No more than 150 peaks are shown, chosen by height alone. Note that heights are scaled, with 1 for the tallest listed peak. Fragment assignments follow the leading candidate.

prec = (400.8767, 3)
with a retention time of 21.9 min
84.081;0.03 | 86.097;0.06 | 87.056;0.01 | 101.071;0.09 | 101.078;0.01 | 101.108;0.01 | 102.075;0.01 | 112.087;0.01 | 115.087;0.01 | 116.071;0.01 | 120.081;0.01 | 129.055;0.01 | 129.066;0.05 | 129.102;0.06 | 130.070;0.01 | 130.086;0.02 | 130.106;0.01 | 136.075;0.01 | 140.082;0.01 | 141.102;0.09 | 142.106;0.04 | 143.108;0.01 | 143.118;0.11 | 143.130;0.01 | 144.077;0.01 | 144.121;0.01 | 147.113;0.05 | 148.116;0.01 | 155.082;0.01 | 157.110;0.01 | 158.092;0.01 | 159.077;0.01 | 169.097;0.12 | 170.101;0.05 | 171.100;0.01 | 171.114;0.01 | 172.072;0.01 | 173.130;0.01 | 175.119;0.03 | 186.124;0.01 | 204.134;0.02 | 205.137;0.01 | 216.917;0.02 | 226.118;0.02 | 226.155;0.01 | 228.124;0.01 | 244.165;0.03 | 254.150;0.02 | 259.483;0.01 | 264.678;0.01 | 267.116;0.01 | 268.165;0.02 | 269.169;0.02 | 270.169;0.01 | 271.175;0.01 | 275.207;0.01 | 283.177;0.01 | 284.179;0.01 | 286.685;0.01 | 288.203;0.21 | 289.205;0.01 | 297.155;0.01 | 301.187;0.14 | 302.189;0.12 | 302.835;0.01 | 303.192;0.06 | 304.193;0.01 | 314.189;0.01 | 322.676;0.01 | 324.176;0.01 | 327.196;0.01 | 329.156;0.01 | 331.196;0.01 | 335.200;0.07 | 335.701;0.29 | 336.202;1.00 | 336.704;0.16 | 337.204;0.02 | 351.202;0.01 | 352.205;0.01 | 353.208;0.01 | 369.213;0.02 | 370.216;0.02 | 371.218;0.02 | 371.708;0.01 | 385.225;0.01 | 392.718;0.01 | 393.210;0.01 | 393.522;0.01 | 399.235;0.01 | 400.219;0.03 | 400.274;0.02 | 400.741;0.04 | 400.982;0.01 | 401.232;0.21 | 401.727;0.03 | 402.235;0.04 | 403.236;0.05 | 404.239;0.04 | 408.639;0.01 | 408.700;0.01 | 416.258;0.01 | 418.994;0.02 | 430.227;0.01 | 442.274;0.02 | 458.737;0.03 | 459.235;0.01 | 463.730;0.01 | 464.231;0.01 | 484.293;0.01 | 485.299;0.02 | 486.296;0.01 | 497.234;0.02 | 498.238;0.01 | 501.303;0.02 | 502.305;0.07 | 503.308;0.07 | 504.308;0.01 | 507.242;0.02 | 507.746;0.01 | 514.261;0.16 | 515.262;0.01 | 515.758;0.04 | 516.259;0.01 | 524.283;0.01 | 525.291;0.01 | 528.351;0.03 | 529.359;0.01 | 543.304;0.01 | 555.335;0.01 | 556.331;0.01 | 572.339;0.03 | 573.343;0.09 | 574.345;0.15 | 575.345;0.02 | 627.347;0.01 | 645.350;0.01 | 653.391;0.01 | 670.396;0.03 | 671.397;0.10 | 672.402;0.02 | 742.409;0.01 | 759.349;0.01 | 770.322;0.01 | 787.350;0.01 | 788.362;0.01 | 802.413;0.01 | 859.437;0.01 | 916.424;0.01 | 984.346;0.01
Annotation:
  147.113 y1
  244.165 y2
  331.196 y3
  859.437 y8
  430.227 y8(2+)
  458.737 y9(2+)
  515.758 y10(2+)
  171.114 b2
  129.102 y1-H2O
  130.086 y1-NH3
  226.155 y2-H2O
  507.242 y10-NH3(2+)
  143.118 a2
  84.081 immonium K-NH3
  86.097 immonium L/I
  87.056 immonium N
  101.108 immonium K
  112.087 immonium R-NH3
  130.106 y1-H2O 13C
  144.121 a2 13C
  148.116 y1 13C
  459.235 y9(2+) 13C
  507.746 y10-NH3(2+) 13C
  516.259 y10(2+) 13C
Interpretation: GINGGPSRMSPK 0.90
Modified residues: none | Chemical formula: C49H85N17O16S | Intensity explained: 11% | Backbone bonds with an ion: 6 of 11 | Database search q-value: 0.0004 | Protein match: Ataxin-2-like protein (Atxn2l, Q7TQH0) | Residues whose order the peaks leave open: G1-I2, G5-M9

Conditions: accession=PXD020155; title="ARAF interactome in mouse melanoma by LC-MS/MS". Sample from Mus musculus. Proteins were digested with trypsin. Which instrument and fragmentation? Q Exactive HF-X and HCD.